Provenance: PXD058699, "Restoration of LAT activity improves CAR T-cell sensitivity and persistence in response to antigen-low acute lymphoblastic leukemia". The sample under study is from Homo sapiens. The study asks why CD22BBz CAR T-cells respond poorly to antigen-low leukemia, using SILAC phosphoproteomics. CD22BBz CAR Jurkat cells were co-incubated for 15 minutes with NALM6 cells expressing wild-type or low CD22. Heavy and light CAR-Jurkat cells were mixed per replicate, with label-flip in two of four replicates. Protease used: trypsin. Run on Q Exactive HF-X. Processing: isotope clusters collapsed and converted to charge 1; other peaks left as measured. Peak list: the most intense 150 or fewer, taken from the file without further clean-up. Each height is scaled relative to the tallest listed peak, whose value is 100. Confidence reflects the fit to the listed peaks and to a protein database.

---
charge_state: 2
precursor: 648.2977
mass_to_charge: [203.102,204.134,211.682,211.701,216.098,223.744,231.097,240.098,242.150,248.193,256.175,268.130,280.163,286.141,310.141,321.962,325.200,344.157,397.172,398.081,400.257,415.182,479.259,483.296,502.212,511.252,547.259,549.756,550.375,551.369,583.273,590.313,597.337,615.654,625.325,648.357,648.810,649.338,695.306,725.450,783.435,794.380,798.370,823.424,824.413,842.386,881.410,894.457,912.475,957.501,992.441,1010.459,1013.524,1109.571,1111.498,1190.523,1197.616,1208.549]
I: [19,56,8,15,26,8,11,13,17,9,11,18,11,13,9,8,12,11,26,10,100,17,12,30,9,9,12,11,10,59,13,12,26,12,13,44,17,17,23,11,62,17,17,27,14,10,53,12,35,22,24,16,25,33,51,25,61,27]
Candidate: SPTESVNT[Phospho]PVGK, probability 99%
Modified residues: phosphorylation on T8; Calculated mass: 1294.5806 Da; Error: +0.2 ppm; Bonds covered: 8 of 11; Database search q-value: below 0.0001; Protein match: MAP kinase-activating death domain protein (MADD, Q8WXG6); Residues: 1059-1070; Protein's organism: Homo sapiens; Observed mass: 1294.581 Da; Order not shown by the fragments: N7-T8, P9-V10, G11-K12
Ions assigned: 203.102 [internal TE-CO], 204.134 [y2], 231.097 [internal TE], 268.130 [b3-H2O], 286.141 [b3], 397.172 [b4-H2O], 400.257 [y4], 415.182 [b4], 483.296 [y5-H3PO4], 502.212 [b5], 547.259 [y10-H2O²⁺], 583.273 [b6-H2O], 597.337 [y6-H3PO4], 695.306 [y6], 783.435 [y8-H3PO4], 794.380 [y7], 798.370 [b8-H3PO4], 881.410 [y8], 912.475 [y9-H3PO4], 992.441 [y9-H2O], 1010.459 [y9], 1013.524 [y10-H3PO4], 1111.498 [y10], 1190.523 [y11-H2O], 1208.549 [y11]